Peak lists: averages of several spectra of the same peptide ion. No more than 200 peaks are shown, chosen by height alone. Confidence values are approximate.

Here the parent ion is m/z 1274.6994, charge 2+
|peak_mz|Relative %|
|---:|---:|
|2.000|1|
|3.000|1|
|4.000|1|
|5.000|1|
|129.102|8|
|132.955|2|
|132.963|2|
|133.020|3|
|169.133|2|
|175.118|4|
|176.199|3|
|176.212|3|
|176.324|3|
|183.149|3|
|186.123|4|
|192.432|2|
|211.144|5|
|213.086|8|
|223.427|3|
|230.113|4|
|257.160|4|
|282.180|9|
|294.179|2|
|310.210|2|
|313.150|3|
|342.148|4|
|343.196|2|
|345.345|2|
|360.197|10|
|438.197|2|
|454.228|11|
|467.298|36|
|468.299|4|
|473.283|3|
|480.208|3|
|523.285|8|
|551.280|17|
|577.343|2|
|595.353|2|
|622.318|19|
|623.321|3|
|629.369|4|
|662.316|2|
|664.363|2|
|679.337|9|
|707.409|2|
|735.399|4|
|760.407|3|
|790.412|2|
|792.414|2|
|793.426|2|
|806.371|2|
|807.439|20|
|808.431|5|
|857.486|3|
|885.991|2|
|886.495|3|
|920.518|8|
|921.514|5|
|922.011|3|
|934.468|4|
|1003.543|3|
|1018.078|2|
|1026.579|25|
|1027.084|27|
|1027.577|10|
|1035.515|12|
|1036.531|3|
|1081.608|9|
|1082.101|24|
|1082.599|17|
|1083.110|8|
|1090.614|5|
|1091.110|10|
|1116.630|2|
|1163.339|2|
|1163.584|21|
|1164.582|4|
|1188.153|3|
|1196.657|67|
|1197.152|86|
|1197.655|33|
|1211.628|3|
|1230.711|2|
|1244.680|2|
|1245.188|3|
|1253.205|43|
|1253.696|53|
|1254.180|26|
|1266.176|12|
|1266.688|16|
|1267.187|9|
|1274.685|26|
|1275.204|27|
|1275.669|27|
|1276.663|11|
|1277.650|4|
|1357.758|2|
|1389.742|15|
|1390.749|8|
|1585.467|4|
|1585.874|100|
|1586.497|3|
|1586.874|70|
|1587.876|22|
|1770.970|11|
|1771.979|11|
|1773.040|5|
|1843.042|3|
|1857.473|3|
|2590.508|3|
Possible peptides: {"(+43.01)-LPDQPLAGKPVLIQTSSMGVIGGAR": "70%", "LPDQPLAGK(+43.01)PVLIQTSSMGVIGGAR": "30%"}
Too few site-determining ions to place the modification firmly.
Taxon: Escherichia coli
Annotated peaks for the leading candidate: 129.102 a1, 175.118 y1, 183.149 int PL-CO, 186.123 int GK, 211.144 int PL, 213.086 int PD, 230.113 int QT, 257.160 int AGK, 282.180 int PLA, 310.210 int PVL, 343.196 int IQT, 360.197 y4, 438.197 int PDQP, 454.228 int DQPL, 467.298 int PLAGK, 468.299 int PLAGK 13C, 473.283 y5, 480.208 b4-NH3, 551.280 int PDQPL, 622.318 int PDQPLA, 623.321 int PDQPLA 13C, 629.369 y7, 760.407 y8, 793.426 y16++, 857.486 y17++, 885.991 y18++, 886.495 y18++ 13C, 934.468 y10, 1018.078 y21-NH3++, 1026.579 y21++, 1027.084 y21++ 13C, 1027.577 y21++ 13C2, 1035.515 y11, 1036.531 y11 13C, 1081.608 y22-H2O++, 1082.101 y22-NH3++, 1082.599 y22-NH3++ 13C, 1083.110 y22-NH3++ 13C2, 1090.614 y22++, 1091.110 y22++ 13C, 1163.584 y12, 1164.582 y12 13C, 1188.153 y24-NH3++, 1196.657 y24++, 1197.152 y24++ 13C, 1197.655 y24++ 13C2, 1266.176 precursor-NH3++, 1266.688 precursor-NH3++ 13C, 1267.187 precursor-NH3++ 13C2, 1274.685 precursor++, 1275.204 precursor++ 13C, 1389.742 y14, 1390.749 y14 13C, 1585.874 y16, 1586.874 y16 13C, 1587.876 y16 13C2, 1770.970 y18, 1771.979 y18 13C

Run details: The sample was sourced from Escherichia coli. Peptides were fragmented with HCD.